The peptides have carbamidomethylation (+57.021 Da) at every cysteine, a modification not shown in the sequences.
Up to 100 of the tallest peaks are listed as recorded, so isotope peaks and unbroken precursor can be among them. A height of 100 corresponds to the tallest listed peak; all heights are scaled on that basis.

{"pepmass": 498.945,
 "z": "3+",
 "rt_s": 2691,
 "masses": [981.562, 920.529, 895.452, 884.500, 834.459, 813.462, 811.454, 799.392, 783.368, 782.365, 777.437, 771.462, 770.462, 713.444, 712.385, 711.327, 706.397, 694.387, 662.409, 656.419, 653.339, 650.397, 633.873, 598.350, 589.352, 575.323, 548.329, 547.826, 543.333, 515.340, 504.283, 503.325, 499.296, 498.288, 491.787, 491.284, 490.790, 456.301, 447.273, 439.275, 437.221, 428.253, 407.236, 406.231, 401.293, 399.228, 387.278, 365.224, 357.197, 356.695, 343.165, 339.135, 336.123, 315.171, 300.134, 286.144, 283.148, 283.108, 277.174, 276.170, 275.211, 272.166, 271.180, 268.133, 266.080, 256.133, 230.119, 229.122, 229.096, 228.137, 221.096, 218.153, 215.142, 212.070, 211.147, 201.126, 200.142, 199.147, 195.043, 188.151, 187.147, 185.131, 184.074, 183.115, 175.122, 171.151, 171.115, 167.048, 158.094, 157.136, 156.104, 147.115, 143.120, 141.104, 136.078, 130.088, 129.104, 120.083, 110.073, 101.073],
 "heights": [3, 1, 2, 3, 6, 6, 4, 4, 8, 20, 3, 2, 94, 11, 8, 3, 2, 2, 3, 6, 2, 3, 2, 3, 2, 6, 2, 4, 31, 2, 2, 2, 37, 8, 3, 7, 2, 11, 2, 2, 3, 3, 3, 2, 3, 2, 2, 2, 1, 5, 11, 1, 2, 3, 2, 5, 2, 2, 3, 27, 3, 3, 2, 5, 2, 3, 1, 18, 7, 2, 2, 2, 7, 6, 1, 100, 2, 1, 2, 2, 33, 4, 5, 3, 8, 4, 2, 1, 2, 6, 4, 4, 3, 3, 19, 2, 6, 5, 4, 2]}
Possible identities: {"NNATLGLVHAIDTR": "99%"}
Molecular formula: C63H107N21O21; Calculated monoisotopic mass: 1493.7950 Da; Backbone bonds with an ion: 10 of 13; Protein: Universal stress protein (BTBSAS_10282, A0A1D2JZV5); Location: 32-45; Neutral mass: 1493.813 Da
Fragment assignments: imm(H) 110.073 | y1-17 158.094 | y1 175.122 | b2-17 212.070 | b2 229.096 | y2 276.170 | y2 isotope 277.174 | b3-17 283.108 | b3 300.134 | y6^2+ 356.695 | y6^2+ isotope 357.197 | y7^2+ 406.231 | y9^2+ 491.284 | y9^2+ isotope 491.787 | y4 504.283 | y10^2+ 547.826 | y10^2+ isotope 548.329 | y5 575.323 | y11-18^2+ 589.352 | y11^2+ 598.350 | y12^2+ 633.873 | y6 712.385 | y7 811.454 | y9 981.562
Another precursor seems to contribute: DIGGISPLAR [z=2] - b2 229.122 | b3 286.144 | b4 343.165 | y4 456.301 | y5 543.333 | y6 656.419 | y7 713.444 | y8 770.462

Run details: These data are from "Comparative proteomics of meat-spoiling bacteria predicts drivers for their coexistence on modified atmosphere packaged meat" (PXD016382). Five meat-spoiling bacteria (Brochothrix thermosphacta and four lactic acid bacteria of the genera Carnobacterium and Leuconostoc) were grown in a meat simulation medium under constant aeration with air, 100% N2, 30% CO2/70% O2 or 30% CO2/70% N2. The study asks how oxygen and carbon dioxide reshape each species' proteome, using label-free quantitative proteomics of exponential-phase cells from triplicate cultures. The sample was digested using trypsin. Acquisition details: instrument Q Exactive HF-X, fragmentation HCD.